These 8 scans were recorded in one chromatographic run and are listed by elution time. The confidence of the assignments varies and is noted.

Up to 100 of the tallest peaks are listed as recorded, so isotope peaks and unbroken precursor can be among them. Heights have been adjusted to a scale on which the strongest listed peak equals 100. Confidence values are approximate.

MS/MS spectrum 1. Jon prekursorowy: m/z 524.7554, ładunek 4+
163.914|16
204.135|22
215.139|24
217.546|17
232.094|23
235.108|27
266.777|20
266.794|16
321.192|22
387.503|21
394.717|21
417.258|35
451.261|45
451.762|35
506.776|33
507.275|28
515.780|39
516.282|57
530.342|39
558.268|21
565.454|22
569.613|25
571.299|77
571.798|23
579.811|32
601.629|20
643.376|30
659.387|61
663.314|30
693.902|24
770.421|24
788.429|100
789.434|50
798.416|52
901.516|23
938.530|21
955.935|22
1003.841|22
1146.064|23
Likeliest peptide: unassigned

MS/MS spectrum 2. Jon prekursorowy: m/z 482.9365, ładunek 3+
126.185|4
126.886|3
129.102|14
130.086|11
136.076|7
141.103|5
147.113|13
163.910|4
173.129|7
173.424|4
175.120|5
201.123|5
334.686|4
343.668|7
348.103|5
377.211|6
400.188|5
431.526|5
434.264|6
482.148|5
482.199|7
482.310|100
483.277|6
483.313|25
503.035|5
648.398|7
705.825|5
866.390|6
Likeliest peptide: no peptide assigned

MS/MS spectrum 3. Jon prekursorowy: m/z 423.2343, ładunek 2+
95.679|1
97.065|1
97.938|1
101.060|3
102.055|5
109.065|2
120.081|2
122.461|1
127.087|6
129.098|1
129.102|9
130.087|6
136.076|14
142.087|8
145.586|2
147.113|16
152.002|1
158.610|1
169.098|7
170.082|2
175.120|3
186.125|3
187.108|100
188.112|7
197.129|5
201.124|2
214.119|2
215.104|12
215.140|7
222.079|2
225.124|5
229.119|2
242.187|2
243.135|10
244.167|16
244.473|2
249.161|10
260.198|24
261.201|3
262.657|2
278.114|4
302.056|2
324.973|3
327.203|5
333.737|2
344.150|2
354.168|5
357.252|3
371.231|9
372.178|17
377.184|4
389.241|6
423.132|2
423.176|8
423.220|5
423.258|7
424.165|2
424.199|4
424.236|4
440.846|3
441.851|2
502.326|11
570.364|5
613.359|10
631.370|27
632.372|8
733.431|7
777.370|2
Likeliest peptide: DVEIEIK [fairly confident]
Elemental formula: C37H64N8O14
Precursor error: -0.2 ppm
Bond coverage: 5 of 6
Protein's organism: Plasmodium berghei
Order taken from the database: D1-V2
Assignments: 147.113 y1, 260.198 y2, 389.241 y3, 502.326 y4, 631.370 y5, 215.104 b2, 344.150 b3, 129.102 y1-H2O, 130.087 y1-NH3, 242.187 y2-H2O, 371.231 y3-H2O, 613.359 y5-H2O, 187.108 a2, 201.124 int. VE-CO, 215.140 int. EI-CO, 225.124 int. EI-H2O, 229.119 int. VE, 243.135 int. EI, 354.168 int. EIE-H2O, 372.178 int. EIE, 102.055 imm. E, 188.112 a2 M+1, 261.201 y2 M+1, 632.372 y5 M+1

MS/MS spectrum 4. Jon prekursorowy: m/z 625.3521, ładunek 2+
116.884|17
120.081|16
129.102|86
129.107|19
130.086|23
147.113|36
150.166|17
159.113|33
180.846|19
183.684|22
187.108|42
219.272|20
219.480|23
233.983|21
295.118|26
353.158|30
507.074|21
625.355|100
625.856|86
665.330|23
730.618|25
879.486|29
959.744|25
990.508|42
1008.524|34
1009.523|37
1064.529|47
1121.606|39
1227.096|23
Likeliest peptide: KLEQC(+57.02)IFALK [confident]
Elemental formula: C57H96N14O15S
Precursor error: -0.3 ppm
Bond coverage: 5 of 9
Protein's organism: Plasmodium berghei
Order taken from the database: Q4-A8
Assignments: 147.113 y1, 879.486 y7, 1008.524 y8, 1121.606 y9, 990.508 b8, 129.102 y1-H2O, 130.086 y1-NH3, 625.355 parent++, 120.081 imm. F, 625.856 parent++ M+1, 1009.523 y8 M+1

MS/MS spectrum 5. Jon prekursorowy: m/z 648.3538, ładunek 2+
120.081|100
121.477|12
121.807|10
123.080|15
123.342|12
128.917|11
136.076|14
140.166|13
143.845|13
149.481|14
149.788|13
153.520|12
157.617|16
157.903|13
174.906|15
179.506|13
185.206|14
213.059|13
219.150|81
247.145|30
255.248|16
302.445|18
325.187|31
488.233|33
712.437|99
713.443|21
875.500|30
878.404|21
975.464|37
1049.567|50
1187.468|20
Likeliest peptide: VFSSYPLNIQK [leaning]
Assignments: 712.437 y6, 875.500 y7, 1049.567 y9, 247.145 b2, 219.150 a2, 325.187 int. PLN, 120.081 imm. F, 136.076 imm. Y, 713.443 y6 M+1

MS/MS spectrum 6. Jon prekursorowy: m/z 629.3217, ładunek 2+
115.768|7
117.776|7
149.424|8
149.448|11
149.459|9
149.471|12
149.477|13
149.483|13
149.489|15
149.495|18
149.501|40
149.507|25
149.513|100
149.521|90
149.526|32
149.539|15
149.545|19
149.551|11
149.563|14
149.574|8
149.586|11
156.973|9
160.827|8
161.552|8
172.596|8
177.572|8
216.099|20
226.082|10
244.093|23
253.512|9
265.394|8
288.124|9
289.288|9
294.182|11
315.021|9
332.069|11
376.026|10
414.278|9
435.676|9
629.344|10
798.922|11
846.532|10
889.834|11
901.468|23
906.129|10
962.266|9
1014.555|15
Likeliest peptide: NELTTYEIFK [leaning]
Assignments: 294.182 y2, 901.468 y7, 1014.555 y8, 244.093 b2, 226.082 b2-H2O, 216.099 a2

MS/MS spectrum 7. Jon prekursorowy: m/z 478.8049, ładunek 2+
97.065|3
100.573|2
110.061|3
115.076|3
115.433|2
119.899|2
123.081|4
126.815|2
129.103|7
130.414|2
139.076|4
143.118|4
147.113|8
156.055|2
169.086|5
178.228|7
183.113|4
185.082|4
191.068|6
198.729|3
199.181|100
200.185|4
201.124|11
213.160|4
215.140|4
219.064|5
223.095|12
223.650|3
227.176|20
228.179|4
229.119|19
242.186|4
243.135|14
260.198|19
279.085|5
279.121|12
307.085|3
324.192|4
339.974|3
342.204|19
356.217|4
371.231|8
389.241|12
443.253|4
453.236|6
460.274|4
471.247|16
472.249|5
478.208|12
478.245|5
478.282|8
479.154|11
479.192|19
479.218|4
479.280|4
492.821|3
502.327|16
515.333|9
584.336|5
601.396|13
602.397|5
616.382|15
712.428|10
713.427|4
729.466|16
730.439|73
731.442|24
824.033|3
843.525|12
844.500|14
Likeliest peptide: LIEVIELK [confident]
Elemental formula: C45H81N9O13
Precursor error: -0.1 ppm
Bond coverage: 7 of 7
Protein's organism: Plasmodium berghei
Order taken from the database: none
Assignments: 147.113 y1, 260.198 y2, 389.241 y3, 502.327 y4, 601.396 y5, 730.439 y6, 843.525 y7, 227.176 b2, 356.217 b3, 129.103 y1-H2O, 242.186 y2-H2O, 371.231 y3-H2O, 712.428 y6-H2O, 199.181 a2, 213.160 int. VI, 215.140 int. IE-CO, 243.135 int. IE, 471.247 int. EVIE, 200.185 a2 M+1, 228.179 b2 M+1, 472.249 int. EVIE M+1, 602.397 y5 M+1, 713.427 y6-H2O M+1, 731.442 y6 M+1
Further peaks fit a co-eluting peptide: IDLTLLNR [z=2] - 229.119 b2, 342.204 b3, 443.253 b4, 515.333 y4, 616.382 y5, 729.466 y6

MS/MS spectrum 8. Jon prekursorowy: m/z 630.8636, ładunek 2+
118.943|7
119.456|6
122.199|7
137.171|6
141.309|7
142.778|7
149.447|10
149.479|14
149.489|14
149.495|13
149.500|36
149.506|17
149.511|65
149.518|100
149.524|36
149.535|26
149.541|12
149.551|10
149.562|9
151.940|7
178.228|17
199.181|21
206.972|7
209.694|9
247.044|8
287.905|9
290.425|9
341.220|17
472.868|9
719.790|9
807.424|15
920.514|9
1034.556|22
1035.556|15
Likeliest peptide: IINLVFIGDEK [leaning]
Assignments: 807.424 y7, 920.514 y8, 1034.556 y9, 341.220 b3, 199.181 a2, 1035.556 y9 M+1

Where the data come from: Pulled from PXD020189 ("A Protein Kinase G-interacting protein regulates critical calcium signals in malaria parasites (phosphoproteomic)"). Organism(s): Plasmodium berghei ANKA. Experimental condition: strain: ANKA. The digestion used trypsin. Acquired on Orbitrap Fusion Lumos.